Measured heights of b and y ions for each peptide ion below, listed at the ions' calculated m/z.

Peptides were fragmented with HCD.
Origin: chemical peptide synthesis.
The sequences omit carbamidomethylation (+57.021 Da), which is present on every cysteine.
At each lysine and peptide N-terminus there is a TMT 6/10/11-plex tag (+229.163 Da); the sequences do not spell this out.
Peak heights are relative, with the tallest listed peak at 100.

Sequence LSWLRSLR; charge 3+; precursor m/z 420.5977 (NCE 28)
175.119 | 100 [y1]
375.235 | 75 [y3]
430.286 | 100 [b2]
443.279 | 50 [b5²⁺]
459.269 | 50 [y7²⁺]
486.795 | 50 [b6²⁺]
543.337 | 75 [b7²⁺]
616.366 | 75 [b3]

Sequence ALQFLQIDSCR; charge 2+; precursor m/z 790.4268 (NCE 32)
175.119 | 33 [y1]
301.207 | 41 [b1]
335.150 | 4 [y2]
414.291 | 30 [b2]
422.182 | 100 [y3]
537.209 | 10 [y4]
542.350 | 40 [b3]
650.293 | 7 [y5]
689.418 | 33 [b4]
778.351 | 13 [y6]
802.502 | 26 [b5]
891.435 | 14 [y7]
930.561 | 31 [b6]
1038.504 | 20 [y8]
1043.645 | 10 [b7]
1158.672 | 40 [b8]
1166.562 | 19 [y9]
1245.704 | 3 [b9]
1279.646 | 22 [y10]
1405.735 | 12 [b10]

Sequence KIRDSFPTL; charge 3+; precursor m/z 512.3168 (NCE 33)
132.102 | 27 [y1]
233.150 | 7 [y2]
294.218 | 1 [b1²⁺]
330.202 | 25 [y3]
428.810 | 2 [b3²⁺]
477.271 | 2 [y4]
486.324 | 19 [b4²⁺]
529.840 | 18 [b5²⁺]
603.374 | 100 [b6²⁺]
651.900 | 4 [b7²⁺]
702.424 | 44 [b8²⁺]

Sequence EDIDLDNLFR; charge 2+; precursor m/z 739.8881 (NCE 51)
175.119 | 64 [y1]
322.187 | 12 [y2]
359.213 | 26 [b1]
435.271 | 5 [y3]
474.240 | 100 [b2]
549.314 | 27 [y4]
587.324 | 15 [b3]
664.341 | 2 [y5]
702.351 | 84 [b4]
777.425 | 7 [y6]
815.435 | 5 [b5]
930.462 | 19 [b6]
1005.536 | 1 [y8]
1044.505 | 1 [b7]

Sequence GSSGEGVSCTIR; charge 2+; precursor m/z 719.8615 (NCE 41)
175.119 | 100 [y1]
287.192 | 16 [b1]
288.203 | 16 [y2]
374.224 | 12 [b2]
389.251 | 6 [y3]
461.256 | 9 [b3]
518.277 | 14 [b4]
549.281 | 8 [y4]
636.313 | 8 [y5]
647.320 | 27 [b5]
704.341 | 75 [b6]
792.403 | 32 [y7]
803.410 | 30 [b7]
890.442 | 25 [b8]
978.467 | 13 [y9]
1050.472 | 10 [b9]
1065.499 | 7 [y10]
1151.520 | 7 [b10]
1152.531 | 11 [y11]
1264.604 | 15 [b11]

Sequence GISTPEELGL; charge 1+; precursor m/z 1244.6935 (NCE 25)
287.192 | 3 [b1]
400.276 | 22 [b2]
431.250 | 1 [y4]
487.308 | 18 [b3]
588.355 | 100 [b4]
657.345 | 22 [y6]
758.393 | 4 [y7]
814.451 | 24 [b6]
845.425 | 3 [y8]
943.493 | 57 [b7]
958.509 | 2 [y9]
1056.578 | 74 [b8]
1113.599 | 24 [b9]

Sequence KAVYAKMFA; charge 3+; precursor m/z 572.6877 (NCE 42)
237.123 | 15 [y2]
294.218 | 52 [b1²⁺]
329.736 | 100 [b2²⁺]
379.270 | 85 [b3²⁺]
460.802 | 55 [b4²⁺]
496.321 | 47 [b5²⁺]
587.428 | 31 [b1]
658.465 | 32 [b2]
674.950 | 4 [b6²⁺]
725.422 | 23 [y4]
757.534 | 26 [b3]
796.459 | 23 [y5]
920.597 | 22 [b4]
959.522 | 23 [y6]
991.634 | 15 [b5]
1058.591 | 7 [y7]
1129.628 | 10 [y8]

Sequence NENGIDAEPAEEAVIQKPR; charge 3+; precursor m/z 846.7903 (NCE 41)
175.119 | 14 [y1]
272.172 | 23 [y2]
315.218 | 1 [y3²⁺]
344.213 | 28 [b1]
379.248 | 1 [y4²⁺]
435.790 | 6 [y5²⁺]
473.256 | 29 [b2]
485.324 | 4 [y6²⁺]
520.843 | 8 [y7²⁺]
585.364 | 5 [y8²⁺]
587.299 | 27 [b3]
629.430 | 8 [y3]
644.320 | 71 [b4]
649.885 | 4 [y9²⁺]
685.404 | 2 [y10²⁺]
733.930 | 17 [y11²⁺]
757.404 | 19 [b5]
833.970 | 2 [y13²⁺]
870.572 | 28 [y5]
872.431 | 100 [b6]
943.468 | 36 [b7]
969.641 | 18 [y6]
1040.678 | 23 [y7]
1072.511 | 54 [b8]
1169.720 | 15 [y8]
1182.626 | 1 [b18²⁺]
1240.601 | 2 [b10]
1298.763 | 12 [y9]
1369.800 | 10 [y10]
1466.853 | 25 [y11]
1498.686 | 1 [b12]
1595.895 | 1 [y12]
1666.932 | 1 [y13]
1781.959 | 1 [y14]

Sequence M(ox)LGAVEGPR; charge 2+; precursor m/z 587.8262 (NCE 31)
175.119 | 16 [y1]
272.172 | 3 [y2]
329.193 | 100 [y3]
377.206 | 13 [b1]
458.236 | 2 [y4]
490.290 | 6 [b2]
547.311 | 6 [b3]
557.304 | 2 [y5]
618.348 | 11 [b4]
628.341 | 3 [y6]
685.363 | 20 [y7]
717.417 | 14 [b5]
798.447 | 26 [y8]
846.459 | 41 [b6]
903.481 | 11 [b7]
1000.534 | 2 [b8]

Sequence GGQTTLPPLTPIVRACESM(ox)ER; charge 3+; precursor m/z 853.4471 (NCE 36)
175.119 | 39 [y1]
287.192 | 7 [b1]
304.162 | 7 [y2]
344.213 | 7 [b2]
472.272 | 18 [b3]
538.229 | 4 [y4]
573.319 | 14 [b4]
674.367 | 64 [b5]
787.451 | 100 [b6]
831.001 | 4 [b14²⁺]
886.445 | 14 [y15²⁺]
1011.056 | 7 [b17²⁺]
1192.611 | 4 [b20²⁺]
1195.688 | 7 [b10]

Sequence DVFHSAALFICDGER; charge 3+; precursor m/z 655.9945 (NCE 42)
175.119 | 33 [y1]
304.162 | 2 [y2]
345.197 | 27 [b1]
361.183 | 62 [y3]
364.700 | 47 [b4²⁺]
408.216 | 54 [b5²⁺]
443.735 | 26 [b6²⁺]
444.266 | 47 [b2]
476.210 | 6 [y4]
479.253 | 26 [b7²⁺]
535.795 | 2 [b8²⁺]
591.334 | 100 [b3]
636.241 | 15 [y5]
728.393 | 5 [b4]
749.325 | 14 [y6]
815.425 | 3 [b5]
886.462 | 2 [b6]
896.393 | 18 [y7]
957.499 | 1 [b7]
1009.477 | 9 [y8]
1080.514 | 8 [y9]
1151.551 | 4 [y10]
1238.583 | 4 [y11]

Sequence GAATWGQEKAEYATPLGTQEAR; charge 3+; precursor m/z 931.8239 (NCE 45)
175.119 | 91 [y1]
246.156 | 86 [y2]
287.192 | 70 [b1]
358.229 | 89 [b2]
375.199 | 11 [y3]
429.266 | 96 [b3]
503.257 | 14 [y4]
530.314 | 100 [b4]
604.305 | 12 [y5]
661.326 | 27 [y6]
694.390 | 22 [b9²⁺]
716.393 | 28 [b5]
729.909 | 20 [b10²⁺]
773.414 | 26 [b6]
774.410 | 18 [y7]
794.430 | 31 [b11²⁺]
871.463 | 71 [y8]
875.962 | 13 [b12²⁺]
901.473 | 28 [b7]
911.480 | 15 [b13²⁺]
972.511 | 16 [y9]
1030.516 | 33 [b8]
1043.548 | 25 [y10]
1206.611 | 22 [y11]
1335.654 | 15 [y12]
1406.691 | 15 [y13]